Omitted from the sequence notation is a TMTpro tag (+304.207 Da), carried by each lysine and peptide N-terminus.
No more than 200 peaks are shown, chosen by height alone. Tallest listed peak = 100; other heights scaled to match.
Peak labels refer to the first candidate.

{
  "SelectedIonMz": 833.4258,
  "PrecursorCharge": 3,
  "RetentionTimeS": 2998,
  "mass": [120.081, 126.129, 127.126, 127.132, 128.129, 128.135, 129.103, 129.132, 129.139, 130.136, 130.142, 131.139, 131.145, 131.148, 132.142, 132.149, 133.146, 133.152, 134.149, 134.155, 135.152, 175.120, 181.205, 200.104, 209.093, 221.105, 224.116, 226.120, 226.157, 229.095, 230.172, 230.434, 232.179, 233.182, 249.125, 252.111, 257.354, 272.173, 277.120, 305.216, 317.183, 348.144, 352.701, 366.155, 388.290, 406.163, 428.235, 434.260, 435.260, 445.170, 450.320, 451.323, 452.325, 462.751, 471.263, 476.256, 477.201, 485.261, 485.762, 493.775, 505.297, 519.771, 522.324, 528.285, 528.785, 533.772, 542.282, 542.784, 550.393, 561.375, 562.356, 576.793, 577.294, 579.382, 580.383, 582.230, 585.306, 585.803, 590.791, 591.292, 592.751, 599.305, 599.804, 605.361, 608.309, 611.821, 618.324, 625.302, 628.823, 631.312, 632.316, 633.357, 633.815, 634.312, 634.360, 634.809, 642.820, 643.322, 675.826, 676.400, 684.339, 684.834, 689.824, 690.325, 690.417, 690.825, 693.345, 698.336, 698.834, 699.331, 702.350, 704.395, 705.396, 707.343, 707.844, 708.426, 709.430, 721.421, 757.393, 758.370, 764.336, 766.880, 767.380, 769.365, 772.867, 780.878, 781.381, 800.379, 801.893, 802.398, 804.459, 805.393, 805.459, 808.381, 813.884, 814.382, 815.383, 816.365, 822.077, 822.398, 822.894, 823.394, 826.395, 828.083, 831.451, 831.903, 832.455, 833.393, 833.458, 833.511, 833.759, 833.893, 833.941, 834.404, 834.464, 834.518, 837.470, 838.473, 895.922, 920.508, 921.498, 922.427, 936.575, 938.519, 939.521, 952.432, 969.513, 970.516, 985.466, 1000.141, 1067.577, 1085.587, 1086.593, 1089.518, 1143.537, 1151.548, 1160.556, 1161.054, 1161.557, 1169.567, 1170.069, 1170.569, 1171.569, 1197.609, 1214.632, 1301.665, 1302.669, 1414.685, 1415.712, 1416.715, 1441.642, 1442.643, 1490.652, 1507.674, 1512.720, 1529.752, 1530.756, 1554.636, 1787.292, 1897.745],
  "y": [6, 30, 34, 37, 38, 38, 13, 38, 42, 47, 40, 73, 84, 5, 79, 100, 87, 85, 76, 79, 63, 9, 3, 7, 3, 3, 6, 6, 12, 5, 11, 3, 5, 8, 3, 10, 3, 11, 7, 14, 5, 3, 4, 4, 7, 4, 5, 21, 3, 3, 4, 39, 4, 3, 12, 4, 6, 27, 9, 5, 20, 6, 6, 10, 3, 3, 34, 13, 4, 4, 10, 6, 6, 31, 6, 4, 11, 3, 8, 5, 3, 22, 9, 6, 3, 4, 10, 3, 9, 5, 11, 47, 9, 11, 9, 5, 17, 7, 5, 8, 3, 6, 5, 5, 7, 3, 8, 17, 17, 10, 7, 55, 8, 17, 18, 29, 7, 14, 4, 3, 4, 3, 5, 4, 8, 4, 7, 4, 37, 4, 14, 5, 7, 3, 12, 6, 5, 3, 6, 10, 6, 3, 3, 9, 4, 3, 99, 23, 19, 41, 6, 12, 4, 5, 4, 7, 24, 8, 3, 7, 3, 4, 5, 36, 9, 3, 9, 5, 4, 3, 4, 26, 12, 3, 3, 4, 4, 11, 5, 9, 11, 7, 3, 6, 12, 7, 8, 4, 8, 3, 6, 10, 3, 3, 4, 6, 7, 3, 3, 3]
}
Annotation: 451.32 (y1 +K) | 579.38 (y2 +Q) | 708.43 (y3 +E) | 837.47 (y4 +E) | 938.52 (y5 +T) | 1085.59 (y6 +F) | 1214.63 (y7 +E) | 1301.67 (y8 +S) | 1415.71 (y9 +N) | 1529.75 (y10 +N) | 434.26 (b1 +E) | 505.30 (b2 +A) | 633.36 (b3 +Q) | 704.40 (b4 +A) | 969.51 (b6 +QH) | 485.26 (b6(2+)) | 542.28 (b7(2+) +N) | 1197.61 (b8 +N) | 599.31 (b8(2+)) | 642.82 (b9(2+) +S) | 707.34 (b10(2+) +E) | 780.88 (b11(2+) +F) | 895.92 (b13(2+) +TE) | 561.38 (y2-H2O) | 562.36 (y2-NH3) | 690.42 (y3-H2O) | 920.51 (y5-H2O) | 921.50 (y5-NH3) | 1067.58 (y6-H2O) | 1512.72 (y10-NH3) | 476.26 (b6-H2O(2+)) | 533.77 (b7-NH3(2+)) | 590.79 (b8-NH3(2+)) | 633.82 (b9-H2O(2+)) | 634.31 (b9-NH3(2+)) | 698.34 (b10-H2O(2+)) | 822.40 (b12-H2O(2+)) | 605.36 (a3) | 676.40 (a4) | 200.10 (AQ internal) | 224.12 (HN-CO internal) | 229.10 (NN internal) | 249.13 (FT internal) | 252.11 (HN internal) | 277.12 (EF internal) | 366.16 (HNN internal) | 445.17 (NNSE internal) | 120.08 (immonium F) | 305.22 (intact tag) | 126.13 (reporter ion) | 127.13 (reporter ion) | 127.13 (reporter ion) | 128.13 (reporter ion) | 128.14 (reporter ion) | 129.13 (reporter ion) | 129.14 (reporter ion) | 130.14 (reporter ion) | 130.14 (reporter ion) | 131.14 (reporter ion) | 131.15 (reporter ion) | 131.15 (reporter ion) | 132.14 (reporter ion) | 132.15 (reporter ion) | 133.15 (reporter ion) | 133.15 (reporter ion) | 134.15 (reporter ion) | 134.16 (reporter ion) | 135.15 (reporter ion) | 435.26 (b1+i) | 452.33 (y1+i) | 485.76 (b6(2+)+i) | 542.78 (b7(2+)+i) | 580.38 (y2+i) | 591.29 (b8-NH3(2+)+i) | 599.80 (b8(2+)+i) | 634.36 (b3+i) | 634.81 (b9-NH3(2+)+i) | 643.32 (b9(2+)+i) | 698.83 (b10-H2O(2+)+i) | 699.33 (b10-H2O(2+)+2i) | 705.40 (b4+i) | 707.84 (b10(2+)+i) | 709.43 (y3+i) | 781.38 (b11(2+)+i) | 822.89 (b12-H2O(2+)+i) | 823.39 (b12-H2O(2+)+2i) | 838.47 (y4+i) | 939.52 (y5+i) | 970.52 (b6+i) | 1086.59 (y6+i) | 1302.67 (y8+i) | 1416.72 (y9+i) | 1530.76 (y10+i)
Leading candidate: EAQAQHNNSEFTEEQK (confidence 0.99)
Modifications: only the fixed ones; Error: +9.0 ppm; Share of listed intensity explained: 71%; Bonds covered: 14 of 15; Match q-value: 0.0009; From protein: Axin interactor, dorsalization-associated protein (Aida, Q8C4Q6); Location: 45-60; Protein's organism: Mus musculus

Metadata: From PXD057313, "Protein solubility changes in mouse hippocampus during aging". The sample comes from Mus musculus. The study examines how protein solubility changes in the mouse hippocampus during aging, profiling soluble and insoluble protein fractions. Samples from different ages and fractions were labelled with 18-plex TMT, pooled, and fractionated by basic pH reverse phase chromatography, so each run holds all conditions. The sample: run type: fraction series; material: hippocampus; fraction: 14. Protein cleavage by trypsin. Instrument: Orbitrap Exploris 480 (fragmentation by HCD).